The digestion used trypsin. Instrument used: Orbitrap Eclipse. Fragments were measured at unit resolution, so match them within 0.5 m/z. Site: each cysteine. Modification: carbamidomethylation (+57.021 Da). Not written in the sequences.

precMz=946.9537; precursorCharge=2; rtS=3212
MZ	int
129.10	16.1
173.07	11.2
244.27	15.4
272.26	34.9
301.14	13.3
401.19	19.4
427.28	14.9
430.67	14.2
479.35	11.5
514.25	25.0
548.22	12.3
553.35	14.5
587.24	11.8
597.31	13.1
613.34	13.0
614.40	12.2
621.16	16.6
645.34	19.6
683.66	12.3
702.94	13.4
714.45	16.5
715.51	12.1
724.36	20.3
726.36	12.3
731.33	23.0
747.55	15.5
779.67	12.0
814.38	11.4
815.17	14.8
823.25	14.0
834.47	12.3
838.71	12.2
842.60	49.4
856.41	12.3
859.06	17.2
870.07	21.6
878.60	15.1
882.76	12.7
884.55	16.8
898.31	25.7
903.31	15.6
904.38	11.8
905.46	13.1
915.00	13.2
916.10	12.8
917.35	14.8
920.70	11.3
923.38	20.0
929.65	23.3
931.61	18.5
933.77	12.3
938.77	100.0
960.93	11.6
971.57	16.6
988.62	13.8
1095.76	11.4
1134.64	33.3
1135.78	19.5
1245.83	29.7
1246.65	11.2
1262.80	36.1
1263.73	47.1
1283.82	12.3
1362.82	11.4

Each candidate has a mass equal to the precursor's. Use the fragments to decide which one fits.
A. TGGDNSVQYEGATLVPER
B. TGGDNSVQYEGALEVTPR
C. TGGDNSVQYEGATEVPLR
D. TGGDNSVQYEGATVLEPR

Final answer: D, TGGDNSVQYEGATVLEPR.

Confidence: high
Fragment ions:
272.26 y2
401.19 y3
427.28 b5-H2O
514.25 b6-H2O or y4
613.34 y5 or b7-H2O
714.45 y6
731.33 a8
842.60 y8
905.46 b9-NH3
971.57 y9
1134.64 y10
1135.78 y10 iso1
1262.80 y11